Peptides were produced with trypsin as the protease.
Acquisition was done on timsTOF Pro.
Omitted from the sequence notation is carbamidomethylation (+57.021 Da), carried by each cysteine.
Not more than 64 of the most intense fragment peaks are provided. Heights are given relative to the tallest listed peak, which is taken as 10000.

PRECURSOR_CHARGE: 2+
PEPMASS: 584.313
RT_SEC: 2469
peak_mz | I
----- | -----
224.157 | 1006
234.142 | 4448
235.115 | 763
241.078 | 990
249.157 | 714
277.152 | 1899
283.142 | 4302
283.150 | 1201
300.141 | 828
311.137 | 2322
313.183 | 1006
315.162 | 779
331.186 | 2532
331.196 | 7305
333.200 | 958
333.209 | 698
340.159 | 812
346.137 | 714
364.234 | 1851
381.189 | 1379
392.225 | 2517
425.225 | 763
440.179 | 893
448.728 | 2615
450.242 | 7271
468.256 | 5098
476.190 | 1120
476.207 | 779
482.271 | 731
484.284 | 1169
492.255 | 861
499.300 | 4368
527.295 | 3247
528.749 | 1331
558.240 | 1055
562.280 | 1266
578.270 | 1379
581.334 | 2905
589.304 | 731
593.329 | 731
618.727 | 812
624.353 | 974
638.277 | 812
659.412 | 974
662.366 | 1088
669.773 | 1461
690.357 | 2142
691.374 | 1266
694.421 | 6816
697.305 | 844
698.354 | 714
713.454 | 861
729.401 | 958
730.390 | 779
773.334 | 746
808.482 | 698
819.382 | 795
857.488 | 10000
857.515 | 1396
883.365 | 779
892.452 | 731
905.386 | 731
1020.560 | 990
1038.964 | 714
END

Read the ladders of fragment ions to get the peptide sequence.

Given a precursor m/z of 584.313 and a charge of 2+, the neutral mass equals 1166.611 Da.

y ladder, read from the C-terminal end, beginning with water plus a proton (19.018):
y2 234.142: +215.124 = a gap that fits K + S (order open)
y3 331.196: +97.054 = P
y4 468.256: +137.060 = H
y5 581.334: +113.078 = L/I
y6 694.421: +113.087 = L/I
y7 857.488: +163.067 = Y
y8 1020.560: +163.072 = Y
From the end of the y ladder to the whole peptide (MH+): 147.06 = F

These steps get as far as FYYLLHP{215.124}, leaving the gaps open. I and L are not distinguished.

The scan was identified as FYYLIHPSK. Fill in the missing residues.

- SK: calculated 215.127, observed 215.124
Its calculated mass is 1166.612 Da, and the precursor gives 1166.611.

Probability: 99%
Annotated peaks: 234.142: y2; 249.157: internal YL-CO; 277.152: internal YL; 283.142: a2; 311.137: b2; 313.183: y3-H2O; 331.196: y3; 364.234: internal LIH; 450.242: y4-H2O; 468.256: y4; 527.295: internal YLIH; 581.334: y5; 694.421: y6; 857.488: y7; 1020.560: y8